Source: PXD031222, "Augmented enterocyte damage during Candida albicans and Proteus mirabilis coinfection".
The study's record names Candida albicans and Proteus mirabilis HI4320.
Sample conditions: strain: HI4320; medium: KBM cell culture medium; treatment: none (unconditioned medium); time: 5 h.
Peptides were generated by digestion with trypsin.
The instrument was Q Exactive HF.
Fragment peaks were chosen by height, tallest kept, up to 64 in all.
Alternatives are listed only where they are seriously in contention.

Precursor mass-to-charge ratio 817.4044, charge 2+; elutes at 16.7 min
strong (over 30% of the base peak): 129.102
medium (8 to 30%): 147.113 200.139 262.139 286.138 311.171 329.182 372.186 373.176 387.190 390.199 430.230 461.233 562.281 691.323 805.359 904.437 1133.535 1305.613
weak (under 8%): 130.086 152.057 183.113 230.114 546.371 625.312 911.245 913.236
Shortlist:
  AKETATQVNETAQDK - confident
Calculated monoisotopic mass: 1632.7955 Da
Precursor mass error: -0.8 ppm
Explained intensity: 86%
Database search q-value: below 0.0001
From protein: Lipoprotein (PMI0250, B4EUI6)
Position in protein: 45-59
Organism: Proteus mirabilis
Measured neutral mass: 1632.794 Da
Peak assignments: y1 = 147.113, y2 = 262.139, y3 = 390.199, y4 = 461.233, y5 = 562.281, y6 = 691.323, y7 = 805.359, y8 = 904.437, y10 = 1133.535, y12 = 1305.613, b2 = 200.139, b3 = 329.182, b4 = 430.230, y1-H2O = 129.102, y1-NH3 = 130.086, y3-H2O = 372.186, y3-NH3 = 373.176, b2-NH3 = 183.113, b3-H2O = 311.171, int TQ = 230.114